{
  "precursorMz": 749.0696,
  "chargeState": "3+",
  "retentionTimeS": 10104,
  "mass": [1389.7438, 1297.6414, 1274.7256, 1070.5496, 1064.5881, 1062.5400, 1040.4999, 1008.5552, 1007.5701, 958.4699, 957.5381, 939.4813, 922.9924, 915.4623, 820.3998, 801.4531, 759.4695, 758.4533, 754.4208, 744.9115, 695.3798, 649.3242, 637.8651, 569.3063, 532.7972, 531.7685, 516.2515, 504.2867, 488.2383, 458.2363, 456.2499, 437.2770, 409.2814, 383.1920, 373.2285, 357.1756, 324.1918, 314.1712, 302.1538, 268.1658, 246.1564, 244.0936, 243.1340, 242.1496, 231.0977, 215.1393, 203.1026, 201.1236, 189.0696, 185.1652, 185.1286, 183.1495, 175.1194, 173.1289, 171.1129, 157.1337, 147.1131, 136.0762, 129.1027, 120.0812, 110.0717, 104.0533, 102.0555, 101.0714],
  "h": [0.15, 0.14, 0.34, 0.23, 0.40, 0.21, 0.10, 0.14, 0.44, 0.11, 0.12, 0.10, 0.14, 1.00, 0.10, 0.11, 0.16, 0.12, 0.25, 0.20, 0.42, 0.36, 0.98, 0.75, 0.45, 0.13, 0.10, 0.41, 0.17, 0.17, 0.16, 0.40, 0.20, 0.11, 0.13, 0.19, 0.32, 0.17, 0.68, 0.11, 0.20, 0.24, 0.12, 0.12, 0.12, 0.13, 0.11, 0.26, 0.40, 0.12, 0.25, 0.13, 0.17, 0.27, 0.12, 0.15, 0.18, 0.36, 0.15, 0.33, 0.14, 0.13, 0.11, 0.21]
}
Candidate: MGLVDQLVDPLGPGVK(+57.02)PPEAR (confidence 90%)
Modifications: carbamidomethylation on K16
Elemental formula: C99H165N27O30S
Calculated mass: 2244.1936 Da
Precursor error: -3.0 ppm
Matched intensity: 52%
Precursor neutral mass: 2244.187 Da
What each peak is:
m/z 175.1194: y1
m/z 246.1564: y2
m/z 569.3063: y5
m/z 754.4208: y6
m/z 1007.5701: y9
m/z 504.2867: y9++
m/z 1064.5881: y10
m/z 532.7972: y10++
m/z 1274.7256: y12
m/z 637.8651: y12++
m/z 1389.7438: y13
m/z 695.3798: y13++
m/z 744.9115: y14++
m/z 801.4531: y15++
m/z 922.9924: y17++
m/z 189.0696: b2
m/z 302.1538: b3
m/z 516.2515: b5
m/z 171.1129: internal GL
m/z 242.1496: internal QL
m/z 244.0936: internal DQ
m/z 268.1658: internal PLG
m/z 357.1756: internal DQL
m/z 383.1920: internal DPLG
m/z 456.2499: internal LVDQ
m/z 101.0714: Q immonium
m/z 102.0555: E immonium
m/z 104.0533: M immonium

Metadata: Recorded for this sample: organism: Gallus gallus; fraction: high-pH fraction 7. Proteins were proteolysed with trypsin. Run on Q Exactive, fragmented with HCD.